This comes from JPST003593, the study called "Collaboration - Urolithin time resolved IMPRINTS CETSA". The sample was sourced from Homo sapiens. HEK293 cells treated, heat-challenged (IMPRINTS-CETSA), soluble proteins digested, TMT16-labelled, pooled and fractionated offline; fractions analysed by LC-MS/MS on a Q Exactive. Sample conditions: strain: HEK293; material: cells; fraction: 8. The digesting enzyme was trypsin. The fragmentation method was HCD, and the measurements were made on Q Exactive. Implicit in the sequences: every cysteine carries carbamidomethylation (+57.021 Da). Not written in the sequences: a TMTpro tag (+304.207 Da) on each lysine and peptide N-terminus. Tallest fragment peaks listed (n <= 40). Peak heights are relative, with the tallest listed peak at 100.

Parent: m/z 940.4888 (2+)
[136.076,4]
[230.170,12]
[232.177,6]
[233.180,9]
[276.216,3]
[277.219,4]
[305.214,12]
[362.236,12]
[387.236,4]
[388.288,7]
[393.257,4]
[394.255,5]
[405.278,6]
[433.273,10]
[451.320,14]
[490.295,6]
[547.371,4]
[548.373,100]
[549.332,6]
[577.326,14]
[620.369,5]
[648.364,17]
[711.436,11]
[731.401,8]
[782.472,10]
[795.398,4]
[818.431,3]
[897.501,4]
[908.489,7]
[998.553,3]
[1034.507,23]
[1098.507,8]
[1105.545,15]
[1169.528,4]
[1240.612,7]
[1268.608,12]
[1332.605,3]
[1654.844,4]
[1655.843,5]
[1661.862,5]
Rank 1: GAGSAM[Oxidation]STDAYPK
Estimated confidence: 0.99
Modifications: oxidation on M6 | Explained intensity: 80% | Bonds covered: 12 of 12 | Taxon: Homo sapiens | Measured neutral mass: 1878.963 Da
Marked peaks: y1+ 451.320, y2+ 548.373, y3+ 711.436, y4+ 782.472, y5+ 897.501, y6+ 998.553, b1+ 362.236, b2+ 433.273, b3+ 490.295, b4+ 577.326, b5+ 648.364, b6+ 795.398, b9+ 1098.507, b11+ 1332.605, b6-CH4SO+ 731.401, b7-CH4SO+ 818.431, b9-CH4SO+ 1034.507, b10-CH4SO+ 1105.545, b11-CH4SO+ 1268.608, a2+ 405.278, a4+ 549.332, a5+ 620.369, p-CH4SO++ 908.489, imm Y 136.076, cleaved tag 305.214